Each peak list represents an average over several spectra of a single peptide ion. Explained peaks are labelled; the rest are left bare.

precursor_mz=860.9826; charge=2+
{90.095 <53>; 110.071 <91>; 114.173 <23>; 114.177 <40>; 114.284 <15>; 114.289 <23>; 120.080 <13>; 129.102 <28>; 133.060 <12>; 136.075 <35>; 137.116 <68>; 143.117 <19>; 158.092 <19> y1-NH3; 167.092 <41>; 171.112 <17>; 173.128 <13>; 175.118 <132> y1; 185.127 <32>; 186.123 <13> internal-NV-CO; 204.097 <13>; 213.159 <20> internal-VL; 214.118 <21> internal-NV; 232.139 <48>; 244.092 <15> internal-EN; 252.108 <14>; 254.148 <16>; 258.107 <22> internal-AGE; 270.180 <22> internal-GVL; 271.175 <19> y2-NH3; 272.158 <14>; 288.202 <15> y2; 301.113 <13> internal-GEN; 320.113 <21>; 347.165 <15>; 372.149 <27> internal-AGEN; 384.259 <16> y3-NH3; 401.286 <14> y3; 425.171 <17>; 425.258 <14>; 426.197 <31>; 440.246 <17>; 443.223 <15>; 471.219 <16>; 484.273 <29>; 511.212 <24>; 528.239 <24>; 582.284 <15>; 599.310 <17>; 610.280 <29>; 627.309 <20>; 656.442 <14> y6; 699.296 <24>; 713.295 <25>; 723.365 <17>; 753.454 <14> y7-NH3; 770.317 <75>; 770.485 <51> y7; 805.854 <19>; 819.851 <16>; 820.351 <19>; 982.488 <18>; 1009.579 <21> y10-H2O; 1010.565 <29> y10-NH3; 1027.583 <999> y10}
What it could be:
- LLDEGR(+10)AGENVGVLLR [0.90]
Modified residues: a heavy SILAC label on R6
Elemental formula: C67[13C]6H127N19[15N]4O24
Share of listed intensity explained: 57%
Order not shown by the fragments: L1-R6, A7-E9, V11-V13

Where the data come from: The sample under study is from Escherichia coli. Dissociation method: HCD.